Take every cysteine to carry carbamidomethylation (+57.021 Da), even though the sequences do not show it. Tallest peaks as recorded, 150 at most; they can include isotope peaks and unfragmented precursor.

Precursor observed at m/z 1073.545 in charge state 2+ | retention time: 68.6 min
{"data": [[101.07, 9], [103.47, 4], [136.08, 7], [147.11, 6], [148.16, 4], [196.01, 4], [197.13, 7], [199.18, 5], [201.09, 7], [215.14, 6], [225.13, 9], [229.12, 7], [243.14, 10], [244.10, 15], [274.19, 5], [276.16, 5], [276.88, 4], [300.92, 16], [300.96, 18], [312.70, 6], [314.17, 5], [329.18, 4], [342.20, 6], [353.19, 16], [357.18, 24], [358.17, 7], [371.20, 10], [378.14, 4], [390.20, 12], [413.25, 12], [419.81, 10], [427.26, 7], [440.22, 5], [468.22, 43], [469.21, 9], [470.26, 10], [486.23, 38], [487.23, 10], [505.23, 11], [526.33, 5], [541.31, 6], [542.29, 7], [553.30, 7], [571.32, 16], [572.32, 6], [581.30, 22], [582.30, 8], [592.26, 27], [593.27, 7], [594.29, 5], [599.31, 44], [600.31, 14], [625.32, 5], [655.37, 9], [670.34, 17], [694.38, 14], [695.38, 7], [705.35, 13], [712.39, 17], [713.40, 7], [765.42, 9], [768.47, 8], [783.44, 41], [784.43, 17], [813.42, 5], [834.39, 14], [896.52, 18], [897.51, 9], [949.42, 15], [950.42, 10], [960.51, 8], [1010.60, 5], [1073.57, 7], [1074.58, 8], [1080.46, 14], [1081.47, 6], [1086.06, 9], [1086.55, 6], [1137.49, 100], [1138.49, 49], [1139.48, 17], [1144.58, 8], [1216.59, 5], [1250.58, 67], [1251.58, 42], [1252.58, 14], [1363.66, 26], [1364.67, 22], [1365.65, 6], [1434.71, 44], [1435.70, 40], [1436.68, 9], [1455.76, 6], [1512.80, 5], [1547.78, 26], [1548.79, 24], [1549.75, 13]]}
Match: ELQDIIAILGMDELSDNEK
Confidence: 0.99
Calculated monoisotopic mass: 2145.0511 Da
Bonds covered: 17 of 18
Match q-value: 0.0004
Fragment assignments: y1 at 147.11, y2 at 276.16, y3 at 390.20, y4 at 505.23, y5 at 592.26, y6 at 705.35, y7 at 834.39, y8 at 949.42, y9 at 1080.46, y10 at 1137.49, y11 at 1250.58, y12 at 1363.66, y13 at 1434.71, y14 at 1547.78, b2 at 243.14, b3 at 371.20, b4 at 486.23, b5 at 599.31, b6 at 712.39, b7 at 783.44, b8 at 896.52, b2-H2O at 225.13, b3-H2O at 353.19, b4-H2O at 468.22, b5-H2O at 581.30, b6-H2O at 694.38, b7-H2O at 765.42, a2 at 215.14, a5 at 571.32, int. DI at 229.12, int. QD at 244.10, int. LQD at 357.18, int. DIIA at 413.25, int. LQDI at 470.26, immonium Q at 101.07, b4 iso1 at 487.23, a5 iso1 at 572.32, y5 iso1 at 593.27, b5 iso1 at 600.31, b6-H2O iso1 at 695.38, y8 iso1 at 950.42, y9 iso1 at 1081.47, y10 iso1 at 1138.49, y11 iso1 at 1251.58, y11 iso2 at 1252.58, y12 iso1 at 1364.67, y14 iso1 at 1548.79

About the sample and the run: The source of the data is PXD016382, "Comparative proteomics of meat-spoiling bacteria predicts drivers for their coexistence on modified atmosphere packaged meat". Experimental condition: material: bacterial cells; medium: meat simulation medium; time: exponential growth phase. Proteins were cut into peptides with trypsin. Setup: Q Exactive HF-X, HCD.